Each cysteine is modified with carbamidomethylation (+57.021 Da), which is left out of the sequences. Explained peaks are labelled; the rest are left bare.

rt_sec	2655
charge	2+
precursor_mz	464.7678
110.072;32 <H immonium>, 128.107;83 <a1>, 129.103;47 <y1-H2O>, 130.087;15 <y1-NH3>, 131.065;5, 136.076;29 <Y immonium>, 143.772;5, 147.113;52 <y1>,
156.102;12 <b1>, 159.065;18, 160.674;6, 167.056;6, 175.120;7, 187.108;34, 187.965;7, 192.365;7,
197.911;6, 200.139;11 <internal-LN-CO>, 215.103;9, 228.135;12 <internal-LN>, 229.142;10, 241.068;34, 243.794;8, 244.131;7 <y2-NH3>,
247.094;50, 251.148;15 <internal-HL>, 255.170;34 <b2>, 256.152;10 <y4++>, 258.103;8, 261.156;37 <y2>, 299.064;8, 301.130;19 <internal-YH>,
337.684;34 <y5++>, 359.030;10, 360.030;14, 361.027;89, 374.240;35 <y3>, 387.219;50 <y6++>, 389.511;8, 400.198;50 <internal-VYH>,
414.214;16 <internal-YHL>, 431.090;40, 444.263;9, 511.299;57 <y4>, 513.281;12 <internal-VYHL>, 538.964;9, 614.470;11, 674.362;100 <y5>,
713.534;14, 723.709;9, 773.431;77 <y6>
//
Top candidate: [Acetyl]-LVYHLNK
Conf.: 99%
Formula: C44H69N11O11 | Intensity explained: 66% | Bond coverage: 6 of 6 | Protein match: Putative nucleotidyltransferase MAB21L1 (MAB21L1, Q13394) | Location: 8-14 | Species: Homo sapiens | Precursor neutral mass: 927.521 Da | Stretches of unproven order: none

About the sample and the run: Sample origin: Homo sapiens. Enzyme used for proteolysis: trypsin. Fragmentation used: HCD.